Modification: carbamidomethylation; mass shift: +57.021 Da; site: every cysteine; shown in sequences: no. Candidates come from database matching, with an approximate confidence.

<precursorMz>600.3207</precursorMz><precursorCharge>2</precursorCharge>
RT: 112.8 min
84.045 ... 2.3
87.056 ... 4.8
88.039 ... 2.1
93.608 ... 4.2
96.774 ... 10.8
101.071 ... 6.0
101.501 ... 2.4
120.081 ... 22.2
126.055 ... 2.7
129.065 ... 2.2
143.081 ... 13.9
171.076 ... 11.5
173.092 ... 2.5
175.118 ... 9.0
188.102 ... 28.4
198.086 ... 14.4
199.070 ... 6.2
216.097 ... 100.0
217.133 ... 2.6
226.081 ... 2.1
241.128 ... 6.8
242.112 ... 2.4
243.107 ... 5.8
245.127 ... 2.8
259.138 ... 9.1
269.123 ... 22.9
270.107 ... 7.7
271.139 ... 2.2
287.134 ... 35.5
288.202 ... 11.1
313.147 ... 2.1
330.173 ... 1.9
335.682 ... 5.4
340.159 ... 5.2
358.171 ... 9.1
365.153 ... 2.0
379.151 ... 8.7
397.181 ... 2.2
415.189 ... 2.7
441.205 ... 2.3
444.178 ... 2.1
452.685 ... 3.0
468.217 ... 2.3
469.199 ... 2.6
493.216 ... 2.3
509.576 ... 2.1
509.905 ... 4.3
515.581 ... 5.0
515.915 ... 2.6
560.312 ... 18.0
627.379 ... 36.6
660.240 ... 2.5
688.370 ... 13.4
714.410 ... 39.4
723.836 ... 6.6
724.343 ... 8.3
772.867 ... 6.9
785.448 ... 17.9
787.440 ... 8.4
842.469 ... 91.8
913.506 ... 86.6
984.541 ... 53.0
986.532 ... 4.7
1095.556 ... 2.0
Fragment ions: b2 (216.097); y8 (842.469); y9 (913.506); y10 (984.541); y6 (714.410); y5 (627.379); b3 (287.134); a2 (188.102); b3-H2O (269.123); y7 (785.448); b2-H2O (198.086); AA internal (143.081); y2 (288.202); b4 (358.171); a3 (259.138); y1 (175.118); b3-NH3 (270.107); b2-NH3 (199.070); AG-CO internal (101.071); b4-H2O (340.159); a1 (87.056); b5 (415.189); b6-NH3 (469.199); TA internal (173.092); E-H2O immonium (84.045); b6-H2O (468.217); b5-H2O (397.181); AG internal (129.065); AAGA internal (271.139); GASP internal (313.147); a4 (330.173)
Putative peptide: NTAAGASPIELR
Estimated confidence: 70%
Also possible: NTAAGASPIEIR, probability 25%
Neutral mass: 1198.627 Da

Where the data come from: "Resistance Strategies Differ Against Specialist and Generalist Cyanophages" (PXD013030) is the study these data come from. Protein cleavage by trypsin. MS instrument: Q Exactive | fragmentation: HCD.